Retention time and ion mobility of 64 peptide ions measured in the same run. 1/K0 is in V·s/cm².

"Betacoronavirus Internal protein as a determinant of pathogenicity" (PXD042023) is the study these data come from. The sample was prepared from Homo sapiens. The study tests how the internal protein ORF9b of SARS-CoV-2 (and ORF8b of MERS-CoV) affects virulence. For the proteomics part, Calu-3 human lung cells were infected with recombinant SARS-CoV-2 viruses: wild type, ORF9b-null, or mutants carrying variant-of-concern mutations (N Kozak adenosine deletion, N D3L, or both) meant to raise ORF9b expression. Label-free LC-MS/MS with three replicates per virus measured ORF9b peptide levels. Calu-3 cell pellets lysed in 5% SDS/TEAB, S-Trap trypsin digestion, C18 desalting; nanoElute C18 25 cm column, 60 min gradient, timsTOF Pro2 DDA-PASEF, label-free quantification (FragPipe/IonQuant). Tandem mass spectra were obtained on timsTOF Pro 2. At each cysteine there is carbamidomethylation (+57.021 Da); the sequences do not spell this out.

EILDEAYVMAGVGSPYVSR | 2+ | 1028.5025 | 47.1 min | 1.185
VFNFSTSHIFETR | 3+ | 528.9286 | 39.3 min | 0.859
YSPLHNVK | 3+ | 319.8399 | 12.3 min | 0.703
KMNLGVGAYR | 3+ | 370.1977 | 20.6 min | 0.710
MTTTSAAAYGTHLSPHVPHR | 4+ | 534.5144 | 22.6 min | 0.842
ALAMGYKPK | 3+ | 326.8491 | 15.5 min | 0.715
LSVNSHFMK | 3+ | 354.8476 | 21.1 min | 0.709
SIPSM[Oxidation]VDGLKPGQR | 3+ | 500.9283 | 23.0 min | 0.802
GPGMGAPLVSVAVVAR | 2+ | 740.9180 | 42.2 min | 1.017
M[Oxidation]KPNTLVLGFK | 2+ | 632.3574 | 28.9 min | 0.939
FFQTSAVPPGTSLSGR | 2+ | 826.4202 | 35.9 min | 1.042
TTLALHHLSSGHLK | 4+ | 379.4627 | 16.7 min | 0.731
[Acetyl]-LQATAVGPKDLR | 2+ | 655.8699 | 36.5 min | 0.956
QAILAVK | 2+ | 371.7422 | 20.4 min | 0.724
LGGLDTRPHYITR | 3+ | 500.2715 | 22.3 min | 0.840
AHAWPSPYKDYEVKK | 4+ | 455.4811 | 20.5 min | 0.763
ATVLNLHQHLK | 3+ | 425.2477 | 18.4 min | 0.725
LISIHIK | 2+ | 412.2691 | 24.8 min | 0.798
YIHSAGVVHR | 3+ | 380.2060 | 10.0 min | 0.729
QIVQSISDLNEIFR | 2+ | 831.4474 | 48.0 min | 1.066
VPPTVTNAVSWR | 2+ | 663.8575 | 33.6 min | 0.956
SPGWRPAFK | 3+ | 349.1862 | 21.7 min | 0.720
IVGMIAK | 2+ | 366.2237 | 19.4 min | 0.729
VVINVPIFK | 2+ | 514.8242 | 43.5 min | 0.844
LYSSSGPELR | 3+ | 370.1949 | 29.9 min | 0.722
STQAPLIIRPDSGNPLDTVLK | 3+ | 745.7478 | 44.8 min | 0.926
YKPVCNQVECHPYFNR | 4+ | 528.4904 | 21.9 min | 0.810
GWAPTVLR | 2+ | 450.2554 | 32.4 min | 0.817
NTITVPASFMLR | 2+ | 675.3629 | 43.8 min | 0.965
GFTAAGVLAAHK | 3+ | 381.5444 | 25.6 min | 0.749
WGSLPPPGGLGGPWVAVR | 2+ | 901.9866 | 48.0 min | 1.113
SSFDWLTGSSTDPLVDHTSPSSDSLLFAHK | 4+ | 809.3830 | 47.9 min | 1.010
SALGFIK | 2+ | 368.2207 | 29.6 min | 0.739
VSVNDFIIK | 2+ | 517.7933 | 39.9 min | 0.835
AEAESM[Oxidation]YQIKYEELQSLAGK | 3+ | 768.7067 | 37.7 min | 0.983
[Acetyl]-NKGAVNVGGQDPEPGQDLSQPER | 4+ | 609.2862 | 38.5 min | 0.787
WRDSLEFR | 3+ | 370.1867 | 26.7 min | 0.724
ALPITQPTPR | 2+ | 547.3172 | 25.3 min | 0.902
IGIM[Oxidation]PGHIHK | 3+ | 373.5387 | 13.8 min | 0.697
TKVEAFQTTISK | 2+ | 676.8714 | 21.4 min | 0.963
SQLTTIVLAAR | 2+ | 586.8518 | 37.5 min | 0.952
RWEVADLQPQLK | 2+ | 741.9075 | 35.9 min | 1.016
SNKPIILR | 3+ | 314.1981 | 14.5 min | 0.698
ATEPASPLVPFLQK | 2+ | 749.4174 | 44.1 min | 1.015
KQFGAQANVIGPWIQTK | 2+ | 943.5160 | 37.6 min | 1.134
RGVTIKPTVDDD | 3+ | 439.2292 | 18.6 min | 0.688
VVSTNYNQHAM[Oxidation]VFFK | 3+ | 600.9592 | 28.7 min | 0.886
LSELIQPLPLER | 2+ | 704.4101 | 43.6 min | 1.002
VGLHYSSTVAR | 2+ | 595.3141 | 17.6 min | 0.901
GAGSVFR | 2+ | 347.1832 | 12.5 min | 0.699
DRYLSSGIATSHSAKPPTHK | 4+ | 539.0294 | 15.2 min | 0.858
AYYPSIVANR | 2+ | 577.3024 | 29.5 min | 0.901
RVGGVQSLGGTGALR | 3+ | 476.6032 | 22.1 min | 0.833
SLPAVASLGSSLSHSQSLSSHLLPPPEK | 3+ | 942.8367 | 42.8 min | 1.148
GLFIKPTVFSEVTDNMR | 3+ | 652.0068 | 45.0 min | 0.956
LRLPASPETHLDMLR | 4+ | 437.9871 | 36.4 min | 0.788
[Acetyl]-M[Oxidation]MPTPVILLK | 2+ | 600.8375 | 51.2 min | 0.901
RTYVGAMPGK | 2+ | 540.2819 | 14.2 min | 0.857
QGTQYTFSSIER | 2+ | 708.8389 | 28.9 min | 0.985
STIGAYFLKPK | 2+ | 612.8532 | 31.1 min | 0.973
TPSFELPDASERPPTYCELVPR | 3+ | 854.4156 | 41.6 min | 1.065
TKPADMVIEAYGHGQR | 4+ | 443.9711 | 25.6 min | 0.726
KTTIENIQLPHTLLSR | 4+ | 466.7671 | 37.2 min | 0.811
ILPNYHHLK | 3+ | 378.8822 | 15.2 min | 0.687